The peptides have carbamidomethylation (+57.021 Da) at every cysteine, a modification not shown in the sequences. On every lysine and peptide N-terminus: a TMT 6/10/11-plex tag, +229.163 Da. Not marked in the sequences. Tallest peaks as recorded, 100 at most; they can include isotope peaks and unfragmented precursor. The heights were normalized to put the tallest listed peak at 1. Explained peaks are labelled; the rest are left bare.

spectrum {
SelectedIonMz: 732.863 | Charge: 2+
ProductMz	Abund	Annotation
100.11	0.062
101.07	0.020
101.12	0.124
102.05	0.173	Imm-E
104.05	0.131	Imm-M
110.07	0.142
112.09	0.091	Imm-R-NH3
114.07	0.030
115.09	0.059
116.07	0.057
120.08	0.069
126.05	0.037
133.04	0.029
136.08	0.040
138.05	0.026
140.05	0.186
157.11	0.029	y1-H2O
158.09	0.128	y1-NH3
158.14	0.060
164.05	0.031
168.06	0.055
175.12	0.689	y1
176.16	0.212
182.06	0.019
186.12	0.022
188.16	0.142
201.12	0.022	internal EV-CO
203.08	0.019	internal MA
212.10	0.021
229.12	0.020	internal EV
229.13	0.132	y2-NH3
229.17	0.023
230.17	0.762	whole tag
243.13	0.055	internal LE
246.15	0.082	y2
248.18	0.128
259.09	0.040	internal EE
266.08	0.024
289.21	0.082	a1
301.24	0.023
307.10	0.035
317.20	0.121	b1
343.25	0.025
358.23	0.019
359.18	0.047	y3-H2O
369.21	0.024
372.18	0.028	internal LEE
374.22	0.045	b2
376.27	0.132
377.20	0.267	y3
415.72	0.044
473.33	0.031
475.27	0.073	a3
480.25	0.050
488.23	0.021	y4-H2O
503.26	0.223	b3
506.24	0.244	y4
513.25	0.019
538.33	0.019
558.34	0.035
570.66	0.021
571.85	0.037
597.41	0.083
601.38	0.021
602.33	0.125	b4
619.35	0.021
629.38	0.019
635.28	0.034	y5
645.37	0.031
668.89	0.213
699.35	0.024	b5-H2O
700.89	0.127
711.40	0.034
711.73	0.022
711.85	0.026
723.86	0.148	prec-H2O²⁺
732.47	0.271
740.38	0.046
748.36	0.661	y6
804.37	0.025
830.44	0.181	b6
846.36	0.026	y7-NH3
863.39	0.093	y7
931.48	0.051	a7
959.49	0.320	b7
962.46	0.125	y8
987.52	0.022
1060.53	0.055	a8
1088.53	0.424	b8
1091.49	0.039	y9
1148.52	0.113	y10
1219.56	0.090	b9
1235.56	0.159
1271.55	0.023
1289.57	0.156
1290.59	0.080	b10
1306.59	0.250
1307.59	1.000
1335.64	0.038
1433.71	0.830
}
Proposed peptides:
1) SGEVDLEEMAR (confident, 99%)
PTMs: only the fixed ones
Intensity explained: 52%
Source protein: EF-hand domain-containing protein (NEMVEDRAFT_v1g201060, A7RRJ4)
Measured neutral mass: 1463.711 Da
Order not shown by the fragments: none

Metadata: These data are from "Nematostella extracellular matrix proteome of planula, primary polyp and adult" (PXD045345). Sampled organism(s): Nematostella vectensis. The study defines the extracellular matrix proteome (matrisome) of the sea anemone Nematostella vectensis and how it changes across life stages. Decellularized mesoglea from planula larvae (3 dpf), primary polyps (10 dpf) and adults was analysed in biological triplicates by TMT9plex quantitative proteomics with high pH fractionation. Experimental condition: material: decellularized mesoglea (extracellular matrix). The proteins were cleaved with trypsin. The mass spectrometer used for acquisition was Q Exactive.